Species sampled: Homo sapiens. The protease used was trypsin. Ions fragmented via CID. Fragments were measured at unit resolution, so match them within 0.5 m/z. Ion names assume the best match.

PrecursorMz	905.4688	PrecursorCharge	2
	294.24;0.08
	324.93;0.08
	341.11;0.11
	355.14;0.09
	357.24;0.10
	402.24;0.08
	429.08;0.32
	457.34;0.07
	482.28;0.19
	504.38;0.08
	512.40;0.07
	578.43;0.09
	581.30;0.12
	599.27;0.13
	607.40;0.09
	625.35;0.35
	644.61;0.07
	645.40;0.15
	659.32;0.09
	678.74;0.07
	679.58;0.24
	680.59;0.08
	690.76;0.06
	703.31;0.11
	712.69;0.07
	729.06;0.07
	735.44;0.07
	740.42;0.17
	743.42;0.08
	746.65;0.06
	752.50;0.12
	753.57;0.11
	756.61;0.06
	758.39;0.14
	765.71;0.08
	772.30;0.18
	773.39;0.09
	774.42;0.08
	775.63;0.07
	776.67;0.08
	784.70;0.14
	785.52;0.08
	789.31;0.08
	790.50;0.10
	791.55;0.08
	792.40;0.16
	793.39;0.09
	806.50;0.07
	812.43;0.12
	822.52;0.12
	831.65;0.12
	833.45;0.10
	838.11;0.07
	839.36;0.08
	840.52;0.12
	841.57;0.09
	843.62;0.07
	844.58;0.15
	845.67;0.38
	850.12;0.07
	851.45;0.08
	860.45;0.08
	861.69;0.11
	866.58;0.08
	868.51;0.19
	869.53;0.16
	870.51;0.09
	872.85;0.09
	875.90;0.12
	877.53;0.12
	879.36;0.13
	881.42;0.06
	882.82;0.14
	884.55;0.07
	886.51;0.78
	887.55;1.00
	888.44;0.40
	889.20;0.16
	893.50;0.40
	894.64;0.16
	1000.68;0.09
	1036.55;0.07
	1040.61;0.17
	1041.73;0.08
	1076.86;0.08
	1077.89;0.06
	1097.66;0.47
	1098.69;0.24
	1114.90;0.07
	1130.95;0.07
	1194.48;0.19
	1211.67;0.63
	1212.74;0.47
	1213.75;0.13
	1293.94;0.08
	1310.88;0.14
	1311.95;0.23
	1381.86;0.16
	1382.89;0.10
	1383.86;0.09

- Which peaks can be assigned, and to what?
  294.24 = y2 | 578.43 = y5 | 679.58 = y6 | 792.40 = y7 | 893.50 = y8 | 1040.61 = y9 | 1097.66 = y10 | 1211.67 = y11 | 1310.88 = y12 | 1381.86 = y13 | 784.70 = y15++ | 429.08 = b4 | 599.27 = b6 | 482.28 = b5-H2O | 581.30 = b6-H2O | 752.50 = b8-H2O | 680.59 = y6 13C | 793.39 = y7 13C | 894.64 = y8 13C | 1041.73 = y9 13C | 1098.69 = y10 13C | 1212.74 = y11 13C | 1382.89 = y13 13C

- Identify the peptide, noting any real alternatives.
  EIGEAVNGFTLTNAVFK
How sure: high
Next best: nothing close

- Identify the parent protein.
  Hemicentin-1 (HMCN1, Q96RW7), residues 4940 to 4956.